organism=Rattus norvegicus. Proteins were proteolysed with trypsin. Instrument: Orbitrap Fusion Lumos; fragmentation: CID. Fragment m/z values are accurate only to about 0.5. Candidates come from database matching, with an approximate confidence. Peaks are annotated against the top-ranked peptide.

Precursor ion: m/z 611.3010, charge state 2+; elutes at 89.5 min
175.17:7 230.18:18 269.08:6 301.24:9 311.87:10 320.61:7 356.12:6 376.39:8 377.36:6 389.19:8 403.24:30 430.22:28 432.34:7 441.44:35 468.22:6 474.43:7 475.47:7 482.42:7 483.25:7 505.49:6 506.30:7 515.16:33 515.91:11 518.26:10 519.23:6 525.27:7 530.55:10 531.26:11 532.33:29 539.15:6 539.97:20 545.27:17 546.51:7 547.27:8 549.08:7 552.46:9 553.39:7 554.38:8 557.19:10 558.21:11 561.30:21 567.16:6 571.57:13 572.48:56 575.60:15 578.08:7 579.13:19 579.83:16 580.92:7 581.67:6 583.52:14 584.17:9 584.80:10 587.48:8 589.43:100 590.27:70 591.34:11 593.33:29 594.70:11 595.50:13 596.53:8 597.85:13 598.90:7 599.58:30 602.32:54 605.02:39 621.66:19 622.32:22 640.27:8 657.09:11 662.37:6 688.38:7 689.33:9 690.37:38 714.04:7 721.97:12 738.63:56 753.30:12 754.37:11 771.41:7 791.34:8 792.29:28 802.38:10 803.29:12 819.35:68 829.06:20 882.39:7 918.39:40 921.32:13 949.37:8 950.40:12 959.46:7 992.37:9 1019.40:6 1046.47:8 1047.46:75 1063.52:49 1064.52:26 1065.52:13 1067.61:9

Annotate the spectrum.
175.17 y1+ +R
403.24 y3+ +VE
532.33 y4+ +E
792.29 y6+ +ME
921.32 y7+ +E
301.24 b1+ +[+229.1629]-A
430.22 b2+ +E
561.30 b3+ +M
690.37 b4+ +E
819.35 b5+ +E
918.39 b6+ +V
1047.46 b7+ +E
662.37 a4+
791.34 a5+
602.32 prec-H2O++

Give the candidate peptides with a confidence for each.
[+229.1629]-AEMEEVER, probability 98%

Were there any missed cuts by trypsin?
No.

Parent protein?
Protein diaphanous homolog 1 (Diaph1, F1M775), residues 287 to 294 (shared; other genes: 1).

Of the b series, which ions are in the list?
b1, b2, b3, b4, b5, b6 and b7.

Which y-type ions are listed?
y1, y3, y4, y6 and y7.